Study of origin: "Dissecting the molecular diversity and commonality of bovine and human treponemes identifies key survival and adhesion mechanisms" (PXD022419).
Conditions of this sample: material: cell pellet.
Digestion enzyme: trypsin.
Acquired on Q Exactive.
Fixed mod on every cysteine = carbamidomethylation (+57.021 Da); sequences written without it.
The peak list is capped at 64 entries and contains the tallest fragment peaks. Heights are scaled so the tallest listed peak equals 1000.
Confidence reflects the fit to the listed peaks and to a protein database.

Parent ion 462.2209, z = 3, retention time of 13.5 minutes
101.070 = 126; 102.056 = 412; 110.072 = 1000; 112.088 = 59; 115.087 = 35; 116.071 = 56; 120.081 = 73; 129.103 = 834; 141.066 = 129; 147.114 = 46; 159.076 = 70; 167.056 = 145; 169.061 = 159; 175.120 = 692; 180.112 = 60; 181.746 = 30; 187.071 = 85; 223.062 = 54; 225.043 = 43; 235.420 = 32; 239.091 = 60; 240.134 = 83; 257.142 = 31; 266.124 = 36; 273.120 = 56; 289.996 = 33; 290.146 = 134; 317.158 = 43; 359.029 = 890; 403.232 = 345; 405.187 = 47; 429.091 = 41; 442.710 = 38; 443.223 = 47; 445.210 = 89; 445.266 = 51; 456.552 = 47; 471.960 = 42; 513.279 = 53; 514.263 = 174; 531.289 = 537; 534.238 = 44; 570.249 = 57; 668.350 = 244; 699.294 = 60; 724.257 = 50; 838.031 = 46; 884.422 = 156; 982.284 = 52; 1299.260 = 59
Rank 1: EGGEKSEHQLDR - very strong, 99%
Calculated mass: 1383.6379 Da; Mass error: +2.2 ppm; Matched intensity: 59%; Backbone bonds with an ion: 7 of 11; Protein match: TAXI family TRAP transporter solute receptor (HMPREF9195_02351, A0AA87TDX4); Residues whose order the peaks leave open: E1-G2, G3-K5, S6-E7
Matched peaks: {"101.07": "immonium Q", "102.06": "a1", "110.07": "immonium H", "112.09": "immonium R-NH3", "159.08": "a2", "169.06": "b2-H2O", "175.12": "y1", "187.07": "b2", "257.14": "y4-H2O 2+", "266.12": "int. HQ", "273.12": "y2-NH3", "290.15": "y2", "403.23": "y3", "442.71": "y7 2+", "456.55": "precursor-NH3 3+", "513.28": "y4-H2O", "514.26": "y4-NH3", "531.29": "y4", "570.25": "b6-H2O", "668.35": "y5", "699.29": "b7-H2O", "884.42": "y7"}